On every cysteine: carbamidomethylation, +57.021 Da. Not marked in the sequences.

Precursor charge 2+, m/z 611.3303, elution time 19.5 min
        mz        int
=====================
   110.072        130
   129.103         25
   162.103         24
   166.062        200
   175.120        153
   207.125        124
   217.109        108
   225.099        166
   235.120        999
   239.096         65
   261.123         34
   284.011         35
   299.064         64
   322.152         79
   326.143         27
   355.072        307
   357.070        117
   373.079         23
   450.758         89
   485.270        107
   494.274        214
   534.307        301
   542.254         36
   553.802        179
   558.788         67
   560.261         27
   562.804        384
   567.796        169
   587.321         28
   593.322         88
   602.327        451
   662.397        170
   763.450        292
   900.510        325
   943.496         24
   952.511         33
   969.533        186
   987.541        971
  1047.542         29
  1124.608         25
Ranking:
* PHSHTKPYVR [0.99]
Mods: none
Formula: C55H84N18O14
Calculated monoisotopic mass: 1220.6414 Da
Precursor error: +3.8 ppm
Cleavages seen: 7 of 9
From protein: Large ribosomal subunit protein eL18 (RPL18, Q07020)
Position in protein: 159-168
Measured neutral mass: 1220.646 Da
Residues whose order the peaks leave open: P7-V9
Matched peaks: 235.120 = b2, 987.541 = y8, 602.327 = parent-H2O^2+, 562.804 = y9^2+, 900.510 = y7, 534.307 = y4, 763.450 = y6, 494.274 = y8^2+, 969.533 = y8-H2O, 553.802 = y9-H2O^2+, 662.397 = y5, 225.099 = int(HS), 175.120 = y1, 110.072 = H immonium, 207.125 = a2, 217.109 = b2-H2O, 485.270 = y8-H2O^2+, 450.758 = y7^2+, 322.152 = b3, 542.254 = b5-H2O, 261.123 = int(PY), 1047.542 = b9, 560.261 = b5, 1124.608 = y9

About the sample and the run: Organism of origin: Homo sapiens. The spectra were recorded with HCD fragmentation.